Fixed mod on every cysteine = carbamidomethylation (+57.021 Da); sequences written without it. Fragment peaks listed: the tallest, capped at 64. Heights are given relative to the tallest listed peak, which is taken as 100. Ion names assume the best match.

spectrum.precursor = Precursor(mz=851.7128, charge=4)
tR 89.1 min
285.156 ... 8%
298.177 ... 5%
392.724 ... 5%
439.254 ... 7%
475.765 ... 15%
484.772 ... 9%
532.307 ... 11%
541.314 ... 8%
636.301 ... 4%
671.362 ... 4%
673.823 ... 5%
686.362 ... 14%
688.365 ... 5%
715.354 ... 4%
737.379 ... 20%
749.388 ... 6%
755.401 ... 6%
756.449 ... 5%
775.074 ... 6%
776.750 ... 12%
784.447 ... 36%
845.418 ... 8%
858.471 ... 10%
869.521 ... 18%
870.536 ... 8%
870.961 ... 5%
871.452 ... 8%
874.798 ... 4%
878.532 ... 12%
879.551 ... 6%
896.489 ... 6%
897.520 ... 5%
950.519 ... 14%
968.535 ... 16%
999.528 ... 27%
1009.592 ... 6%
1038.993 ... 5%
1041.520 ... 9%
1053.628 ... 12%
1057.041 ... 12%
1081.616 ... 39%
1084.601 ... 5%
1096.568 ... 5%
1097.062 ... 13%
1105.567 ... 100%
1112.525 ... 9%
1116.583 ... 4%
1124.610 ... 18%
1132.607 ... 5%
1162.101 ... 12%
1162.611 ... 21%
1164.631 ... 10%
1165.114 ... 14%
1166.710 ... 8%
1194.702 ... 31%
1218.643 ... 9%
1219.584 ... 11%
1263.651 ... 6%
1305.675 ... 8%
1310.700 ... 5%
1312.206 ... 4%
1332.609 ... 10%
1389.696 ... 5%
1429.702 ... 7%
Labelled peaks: 878.532 [y6] | 870.961 [y13++] | 999.528 [y16++ +GSI] | 1057.041 [y17++ +D] | 1105.567 [y18++ +P] | 737.379 [y18+++] | 1162.101 [y19++ +L] | 775.074 [y19+++] | 1218.643 [y20++ +I] | 1310.700 [y22++ +PS] | 784.447 [b6] | 392.724 [b6++] | 968.535 [b8 +PS] | 484.772 [b8++] | 1081.616 [b9 +I] | 541.314 [b9++] | 1194.702 [b10 +L] | 1263.651 [b22++] | 1096.568 [y18-H2O++] | 1097.062 [y18-NH3++] | 950.519 [b8-H2O] | 475.765 [b8-H2O++] | 532.307 [b9-H2O++] | 1132.607 [b20-H2O++] | 756.449 [a6] | 1053.628 [a9] | 1166.710 [a10] | 298.177 [internal PSI] | 439.254 [internal ILPD] | 1162.611 [y19++ iso1]
Best candidate: ILRSWQPSILPDGSIFSRVEEDYLWRIK 0.90
Mods: none
Calculated monoisotopic mass: 3402.8088 Da
Matched intensity: 64%
Precursor neutral mass: 3402.822 Da
Order not shown by the fragments: I1-Q6, P7-S8, G13-I15, F16-D22, Y23-K28

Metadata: Material from Homo sapiens was analysed. The sample: strain: U2OS; treatment: hydroxyurea; time: 24 h; extract: His10-SUMO-2 conjugate purification (denaturing). For digestion, trypsin was used. These are HCD spectra.